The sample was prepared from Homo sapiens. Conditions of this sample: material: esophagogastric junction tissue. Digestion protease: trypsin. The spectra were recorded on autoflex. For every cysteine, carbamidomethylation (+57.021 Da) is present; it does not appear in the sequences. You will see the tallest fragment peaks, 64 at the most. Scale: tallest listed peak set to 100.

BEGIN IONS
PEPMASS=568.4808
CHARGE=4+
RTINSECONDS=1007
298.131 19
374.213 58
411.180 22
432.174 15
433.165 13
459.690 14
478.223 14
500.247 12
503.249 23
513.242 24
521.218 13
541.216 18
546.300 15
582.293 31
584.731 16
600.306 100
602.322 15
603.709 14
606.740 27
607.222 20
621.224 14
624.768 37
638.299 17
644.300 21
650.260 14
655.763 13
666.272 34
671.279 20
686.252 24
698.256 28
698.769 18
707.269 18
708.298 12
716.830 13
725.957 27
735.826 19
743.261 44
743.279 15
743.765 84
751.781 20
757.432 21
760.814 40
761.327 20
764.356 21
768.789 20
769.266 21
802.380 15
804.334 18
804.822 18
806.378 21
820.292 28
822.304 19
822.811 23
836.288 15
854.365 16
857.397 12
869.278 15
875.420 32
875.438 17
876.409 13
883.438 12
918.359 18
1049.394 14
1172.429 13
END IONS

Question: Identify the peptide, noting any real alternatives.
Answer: CRDPHHDYCEDWPEAQR
P(correct): 99%
Could also be: none

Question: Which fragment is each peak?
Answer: y(5) (600.306), y(3) (374.213), b(11)²⁺ (743.261), b(5) (666.272), y(5)-H2O (582.293), y(4) (503.249), b(8)²⁺ (541.216), b(7) (918.359), b(12)²⁺ (836.288), b(9)²⁺ (621.224), internal PHHDY (650.260), b(7)²⁺ (459.690)

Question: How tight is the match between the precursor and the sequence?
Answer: Taking 568.4827 as the calculated m/z, the error equals -3.4 ppm.

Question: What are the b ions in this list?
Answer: b5, b7, b8, b9, b11 and b12.

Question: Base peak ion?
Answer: The ion at m/z 600.306 is y(5), corresponding to the last 5 residues (PEAQR), charge 1+.